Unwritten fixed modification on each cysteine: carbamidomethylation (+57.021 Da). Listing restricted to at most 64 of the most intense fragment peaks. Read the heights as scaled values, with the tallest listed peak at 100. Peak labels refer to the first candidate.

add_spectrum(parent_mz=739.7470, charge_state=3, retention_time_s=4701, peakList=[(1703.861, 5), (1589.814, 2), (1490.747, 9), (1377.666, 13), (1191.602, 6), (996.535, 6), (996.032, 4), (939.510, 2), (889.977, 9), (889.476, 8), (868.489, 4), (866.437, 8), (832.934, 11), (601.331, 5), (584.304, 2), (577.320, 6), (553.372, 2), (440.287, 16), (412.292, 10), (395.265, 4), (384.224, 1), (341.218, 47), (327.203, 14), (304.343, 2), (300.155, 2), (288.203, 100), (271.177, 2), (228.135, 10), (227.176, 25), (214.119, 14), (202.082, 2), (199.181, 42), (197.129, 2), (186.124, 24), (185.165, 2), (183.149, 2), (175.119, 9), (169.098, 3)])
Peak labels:
m/z 175.119: y1
m/z 288.203: y2
m/z 601.331: y5
m/z 868.489: y8
m/z 577.320: y10 2+
m/z 832.934: y15 2+
m/z 889.476: y16 2+
m/z 996.032: y18 2+
m/z 227.176: b2
m/z 341.218: b3
m/z 440.287: b4
m/z 553.372: b5
m/z 271.177: y2-NH3
m/z 584.304: y5-NH3
m/z 199.181: a2
m/z 412.292: a4
m/z 186.124: internal NV-CO
m/z 214.119: internal NV
m/z 228.135: internal IN
m/z 300.155: internal IGE
m/z 327.203: internal INV
m/z 384.224: internal NVIG
m/z 889.977: y16 2+ iso1
m/z 996.535: y18 2+ iso1
Peptide matches:
1) IINVIGEPIDERGPIPTDLR, probability 0.90
Calculated mass: 2216.2165 Da; Mass error: +1.2 ppm; Backbone bonds with an ion: 9 of 19; Measured neutral mass: 2216.219 Da; Residues whose order the peaks leave open: G6-D10, E11-R12, G13-I15, P16-D18

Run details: Proteolytic enzyme: trypsin. Instrument of acquisition: Q Exactive.